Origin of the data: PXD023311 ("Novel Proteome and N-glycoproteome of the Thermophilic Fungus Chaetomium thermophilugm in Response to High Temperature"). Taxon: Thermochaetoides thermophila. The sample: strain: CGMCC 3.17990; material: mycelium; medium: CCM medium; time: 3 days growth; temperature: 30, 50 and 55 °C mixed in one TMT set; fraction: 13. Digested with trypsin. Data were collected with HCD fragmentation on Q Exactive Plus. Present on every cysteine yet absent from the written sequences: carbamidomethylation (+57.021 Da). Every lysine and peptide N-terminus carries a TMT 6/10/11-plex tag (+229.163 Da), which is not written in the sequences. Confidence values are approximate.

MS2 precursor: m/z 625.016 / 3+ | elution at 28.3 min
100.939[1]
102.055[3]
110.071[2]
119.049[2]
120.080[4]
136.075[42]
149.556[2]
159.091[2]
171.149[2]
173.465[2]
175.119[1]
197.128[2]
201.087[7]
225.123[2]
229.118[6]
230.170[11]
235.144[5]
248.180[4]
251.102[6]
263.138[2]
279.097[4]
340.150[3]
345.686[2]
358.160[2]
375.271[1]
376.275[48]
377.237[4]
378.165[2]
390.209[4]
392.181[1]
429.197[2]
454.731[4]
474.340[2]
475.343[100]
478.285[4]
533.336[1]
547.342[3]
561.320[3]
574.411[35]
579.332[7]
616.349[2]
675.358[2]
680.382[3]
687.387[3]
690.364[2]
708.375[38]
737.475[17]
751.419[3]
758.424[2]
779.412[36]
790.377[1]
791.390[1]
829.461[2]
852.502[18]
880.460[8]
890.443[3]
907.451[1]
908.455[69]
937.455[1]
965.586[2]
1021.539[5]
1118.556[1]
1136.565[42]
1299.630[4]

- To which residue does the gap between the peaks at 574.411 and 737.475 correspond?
  The residue matching the gap of 163.064 is tyrosine (Y), residue mass 163.063.

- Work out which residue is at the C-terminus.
  The residue is lysine (K).

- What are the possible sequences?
  FTTEAEIDYVVK 99%

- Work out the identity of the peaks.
  376.28: y1, 475.34: y2, 574.41: y3, 737.48: y4, 852.50: y5, 965.59: y6, 377.24: b1, 478.29: b2, 579.33: b3, 708.38: b4, 779.41: b5, 908.46: b6, 1021.54: b7, 1136.57: b8, 1299.63: b9, 561.32: b3-H2O, 690.36: b4-H2O, 890.44: b6-H2O, 1118.56: b8-H2O, 680.38: a4, 751.42: a5, 880.46: a6, 201.09: int EA, 229.12: int ID, 235.14: int YV-CO, 251.10: int DY-CO, 263.14: int YV, 279.10: int DY, 340.15: int EID-H2O, 358.16: int EID, 378.17: int DYV, 392.18: int IDY, 429.20: int AEID, 102.06: E immonium, 120.08: F immonium, 136.08: Y immonium, 230.17: tag ion